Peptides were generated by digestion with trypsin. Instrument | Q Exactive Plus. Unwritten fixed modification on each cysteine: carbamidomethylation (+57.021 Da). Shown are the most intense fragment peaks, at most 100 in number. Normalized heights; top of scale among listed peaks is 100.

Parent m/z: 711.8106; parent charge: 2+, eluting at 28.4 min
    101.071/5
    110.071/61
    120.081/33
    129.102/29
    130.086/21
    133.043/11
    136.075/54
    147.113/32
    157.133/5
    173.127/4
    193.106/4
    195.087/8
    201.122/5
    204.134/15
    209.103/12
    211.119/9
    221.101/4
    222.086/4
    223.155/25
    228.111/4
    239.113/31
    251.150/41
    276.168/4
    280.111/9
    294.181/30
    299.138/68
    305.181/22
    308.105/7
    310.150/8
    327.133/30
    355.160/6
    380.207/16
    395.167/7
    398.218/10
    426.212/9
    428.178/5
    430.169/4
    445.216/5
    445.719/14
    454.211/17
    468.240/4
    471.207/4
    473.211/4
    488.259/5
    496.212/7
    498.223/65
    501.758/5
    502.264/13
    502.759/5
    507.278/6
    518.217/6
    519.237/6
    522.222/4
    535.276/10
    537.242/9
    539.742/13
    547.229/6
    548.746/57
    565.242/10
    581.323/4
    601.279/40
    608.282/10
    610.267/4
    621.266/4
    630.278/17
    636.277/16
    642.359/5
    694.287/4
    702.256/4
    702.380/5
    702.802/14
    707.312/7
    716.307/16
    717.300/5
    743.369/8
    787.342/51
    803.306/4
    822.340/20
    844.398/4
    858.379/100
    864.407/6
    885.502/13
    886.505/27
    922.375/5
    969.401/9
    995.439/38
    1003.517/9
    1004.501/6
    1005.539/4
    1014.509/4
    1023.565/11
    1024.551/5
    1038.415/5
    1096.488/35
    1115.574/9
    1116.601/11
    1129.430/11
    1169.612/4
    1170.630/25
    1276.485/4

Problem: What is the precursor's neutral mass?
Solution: With 1.00728 as the proton mass, (m/z − 1.00728) × 2 = 1421.607 Da.

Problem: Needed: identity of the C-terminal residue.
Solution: It is lysine (K).

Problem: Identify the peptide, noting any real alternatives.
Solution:
1) YYTHAADFCFK (prob. 99%)

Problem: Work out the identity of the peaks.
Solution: 147.11 [y1]; 294.18 [y2]; 454.21 [y3]; 601.28 [y4]; 716.31 [y5]; 787.34 [y6]; 858.38 [y7]; 995.44 [y8]; 498.22 [y8²⁺]; 1096.49 [y9]; 548.75 [y9²⁺]; 630.28 [y10²⁺]; 327.13 [b2]; 428.18 [b3]; 565.24 [b4]; 636.28 [b5]; 707.31 [b6]; 822.34 [b7]; 969.40 [b8]; 1129.43 [b9]; 129.10 [y1-H2O]; 130.09 [y1-NH3]; 276.17 [y2-H2O]; 539.74 [y9-H2O²⁺]; 547.23 [b4-H2O]; 299.14 [a2]; 537.24 [a4]; 608.28 [a5]; 702.80 [parent-H2O²⁺]; 209.10 [int(HA)]; 211.12 [int(TH-CO)]; 221.10 [int(TH-H2O)]; 239.11 [int(TH)]; 280.11 [int(FC-CO)]; 308.11 [int(FC)]; 310.15 [int(THA)]; 395.17 [int(HAAD)]; 473.21 [int(YTHA)]; 110.07 [H immonium]; 120.08 [F immonium]; 133.04 [C(cam) immonium]; 136.08 [Y immonium]
Probable co-eluting peptide: HLFHPEQLITGK, charge 2, m/z 710.39; its peaks: 204.13 [y2]; 251.15 [b2]; 305.18 [y3]; 398.22 [b3]; 535.28 [b4]; 885.50 [y8]